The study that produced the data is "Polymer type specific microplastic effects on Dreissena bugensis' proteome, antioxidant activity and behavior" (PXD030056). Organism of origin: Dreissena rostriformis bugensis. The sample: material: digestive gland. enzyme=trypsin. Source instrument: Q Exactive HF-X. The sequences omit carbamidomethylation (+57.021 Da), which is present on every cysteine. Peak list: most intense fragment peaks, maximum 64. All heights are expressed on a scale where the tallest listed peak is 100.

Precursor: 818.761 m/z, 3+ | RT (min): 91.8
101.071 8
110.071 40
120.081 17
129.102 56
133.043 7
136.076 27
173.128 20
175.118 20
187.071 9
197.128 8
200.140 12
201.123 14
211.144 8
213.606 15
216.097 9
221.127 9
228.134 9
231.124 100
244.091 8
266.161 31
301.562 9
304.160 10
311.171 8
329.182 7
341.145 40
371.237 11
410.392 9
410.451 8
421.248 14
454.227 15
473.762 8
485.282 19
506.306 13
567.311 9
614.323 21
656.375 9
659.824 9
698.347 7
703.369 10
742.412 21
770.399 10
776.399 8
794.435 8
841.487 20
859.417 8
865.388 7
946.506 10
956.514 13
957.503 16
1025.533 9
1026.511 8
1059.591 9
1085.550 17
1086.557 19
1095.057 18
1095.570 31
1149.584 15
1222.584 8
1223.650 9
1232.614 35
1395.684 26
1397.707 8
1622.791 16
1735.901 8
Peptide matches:
1) KHPDQILNLYFEDVKENPVR: near certain
Share of listed intensity explained: 54% | Cleavages seen: 14 of 19 | Observed mass: 2453.261 Da | Residues whose order the peaks leave open: K1-H2, P3-I6, P18-V19
Peak identities: 101.071 [Imm-Q], 110.071 [Imm-H], 120.081 [Imm-F], 136.076 [Imm-Y], 175.118 [y1], 197.128 [int(PV)], 200.140 [int(LN-28)], 216.097 [int(DQ-28)], 228.134 [int(LN)], 244.091 [int(DQ)], 266.161 [b2], 311.171 [int(NPV)], 341.145 [int(PDQ)], 371.237 [y3], 421.248 [y7(2+)], 454.227 [int(PDQI)], 473.762 [b8(2+)], 485.282 [y4], 567.311 [int(PDQIL)], 614.323 [y5], 698.347 [y11(2+)], 742.412 [y6], 841.487 [y7], 946.506 [b8], 956.514 [y8], 1059.591 [b9], 1085.550 [y9], 1086.557 [y18-17(2+)], 1095.057 [y18(2+)], 1232.614 [y10], 1395.684 [y11], 1622.791 [y13], 1735.901 [y14]